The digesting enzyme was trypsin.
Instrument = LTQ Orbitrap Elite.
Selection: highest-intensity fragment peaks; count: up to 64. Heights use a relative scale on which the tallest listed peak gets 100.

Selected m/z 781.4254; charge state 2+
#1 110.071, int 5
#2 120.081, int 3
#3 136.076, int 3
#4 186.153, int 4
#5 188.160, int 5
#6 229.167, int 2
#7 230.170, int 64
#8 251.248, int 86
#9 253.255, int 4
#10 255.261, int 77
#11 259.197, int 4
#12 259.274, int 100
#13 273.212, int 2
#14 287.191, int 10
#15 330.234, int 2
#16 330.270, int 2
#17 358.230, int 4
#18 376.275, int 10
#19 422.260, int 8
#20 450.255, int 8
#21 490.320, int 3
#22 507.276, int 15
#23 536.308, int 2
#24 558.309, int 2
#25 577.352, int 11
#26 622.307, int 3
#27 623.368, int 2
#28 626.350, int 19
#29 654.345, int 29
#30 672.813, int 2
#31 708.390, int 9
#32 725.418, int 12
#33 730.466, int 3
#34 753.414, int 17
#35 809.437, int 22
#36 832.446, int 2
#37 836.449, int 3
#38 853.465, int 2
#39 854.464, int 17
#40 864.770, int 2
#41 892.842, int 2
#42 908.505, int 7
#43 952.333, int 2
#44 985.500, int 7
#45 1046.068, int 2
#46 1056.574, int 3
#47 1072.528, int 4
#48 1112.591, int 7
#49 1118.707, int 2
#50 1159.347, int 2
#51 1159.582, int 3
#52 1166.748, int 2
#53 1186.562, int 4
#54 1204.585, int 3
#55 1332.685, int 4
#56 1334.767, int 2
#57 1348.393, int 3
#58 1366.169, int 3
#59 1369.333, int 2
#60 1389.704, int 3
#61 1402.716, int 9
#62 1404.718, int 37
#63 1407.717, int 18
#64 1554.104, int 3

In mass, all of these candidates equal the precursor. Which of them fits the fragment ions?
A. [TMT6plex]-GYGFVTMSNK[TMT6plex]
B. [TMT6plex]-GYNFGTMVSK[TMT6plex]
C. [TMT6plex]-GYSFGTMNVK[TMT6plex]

Best fit: A

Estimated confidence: 0.99
Labelled peaks: 120.081 = immonium F | 136.076 = immonium Y | 230.170 = intact tag | 259.197 = a1 | 287.191 = b1 | 376.275 = y1 | 422.260 = a2 | 450.255 = b2 | 490.320 = y2 | 507.276 = b3 | 577.352 = y3 | 626.350 = a4 | 654.345 = b4 | 708.390 = y4 | 725.418 = a5 | 753.414 = b5 | 809.437 = y5 | 836.449 = b6-H2O | 854.464 = b6 | 908.505 = y6 | 985.500 = b7 | 1072.528 = b8 | 1112.591 = y8 | 1186.562 = b9